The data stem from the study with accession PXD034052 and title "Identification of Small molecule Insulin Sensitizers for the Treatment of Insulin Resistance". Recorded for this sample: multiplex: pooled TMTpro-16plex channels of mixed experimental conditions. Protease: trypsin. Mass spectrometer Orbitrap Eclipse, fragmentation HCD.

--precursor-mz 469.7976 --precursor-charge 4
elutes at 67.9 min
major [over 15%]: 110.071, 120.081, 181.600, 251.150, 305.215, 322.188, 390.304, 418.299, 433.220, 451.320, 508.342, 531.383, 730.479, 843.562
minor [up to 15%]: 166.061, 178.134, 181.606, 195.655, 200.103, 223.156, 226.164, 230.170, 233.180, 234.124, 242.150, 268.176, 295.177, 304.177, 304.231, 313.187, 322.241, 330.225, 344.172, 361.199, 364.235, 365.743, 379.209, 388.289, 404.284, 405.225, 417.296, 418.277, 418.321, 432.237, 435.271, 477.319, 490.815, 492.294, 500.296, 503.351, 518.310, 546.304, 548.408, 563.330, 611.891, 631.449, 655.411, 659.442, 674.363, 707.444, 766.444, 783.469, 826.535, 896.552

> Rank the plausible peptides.
[+304.2071]-ILQALHLQFGK[+304.2071]
P(correct): 99%
Next best: none close

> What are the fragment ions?
451.320 y1 +K[+304.2071], 226.164 y1²⁺, 508.342 y2 +G, 655.411 y3 +F, 783.469 y4 +Q, 896.552 y5 +L, 418.299 b1 +[+304.2071]-I, 531.383 b2 +L, 659.442 b3 +Q, 730.479 b4 +A, 843.562 b5 +L, 490.815 b6²⁺ +H, 766.444 y4-NH3, 826.535 b5-NH3, 390.304 a1, 631.449 a3, 200.103 internal QA, 223.156 internal LH-CO, 242.150 internal LQ, 251.150 internal LH, 313.187 internal LQA, 322.188 internal ALH, 364.235 internal LHL, 379.209 internal HLQ, 435.271 internal ALHL, 492.294 internal LHLQ, 110.071 immonium H, 120.081 immonium F, 305.215 whole tag